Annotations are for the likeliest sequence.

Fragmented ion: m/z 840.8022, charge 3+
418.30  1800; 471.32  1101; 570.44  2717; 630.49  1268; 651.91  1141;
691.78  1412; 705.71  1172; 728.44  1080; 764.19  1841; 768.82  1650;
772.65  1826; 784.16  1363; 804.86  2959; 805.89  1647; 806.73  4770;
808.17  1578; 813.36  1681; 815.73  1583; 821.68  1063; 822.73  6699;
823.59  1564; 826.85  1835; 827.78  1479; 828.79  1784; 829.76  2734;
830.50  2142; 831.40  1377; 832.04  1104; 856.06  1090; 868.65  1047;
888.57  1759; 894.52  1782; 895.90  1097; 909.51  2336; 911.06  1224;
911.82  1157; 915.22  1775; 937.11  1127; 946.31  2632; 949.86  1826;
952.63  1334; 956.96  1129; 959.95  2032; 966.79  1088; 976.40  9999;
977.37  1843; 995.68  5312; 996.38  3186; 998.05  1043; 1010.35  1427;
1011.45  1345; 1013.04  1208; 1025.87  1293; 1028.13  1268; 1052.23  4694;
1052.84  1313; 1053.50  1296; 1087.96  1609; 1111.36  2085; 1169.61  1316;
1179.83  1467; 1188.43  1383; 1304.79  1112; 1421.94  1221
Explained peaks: y4 (418.30), y6 (630.49), y8 (772.65), y14 2+ (691.78), y19 2+ (976.40), y20 2+ (1025.87), b6 (471.32), b7 (570.44), b20 2+ (946.31), b21 2+ (995.68), b22 2+ (1052.23), b23 2+ (1087.96), y12-H2O (1179.83)
Best match: AGATAVVPETLEPSLQLAAAVLAEAK (90%)
PTMs: none; Calculated mass: 2519.3847 Da; Share of listed intensity explained: 30%; Bonds covered: 8 of 25; Taxon: Selaginella moellendorffii

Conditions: In terms of species, the sample is from Selaginella moellendorffii. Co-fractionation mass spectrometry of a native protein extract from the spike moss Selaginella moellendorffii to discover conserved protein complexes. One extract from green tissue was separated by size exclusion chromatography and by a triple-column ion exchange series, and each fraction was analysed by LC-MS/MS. Conditions of this sample: run type: fraction series; material: green tissue; extract: native protein extract, size exclusion chromatography; fraction: SEC fraction 04. Digestion was done with trypsin. Which instrument? Orbitrap Fusion Lumos. Fragments were measured at unit resolution, so match them within 0.5 m/z.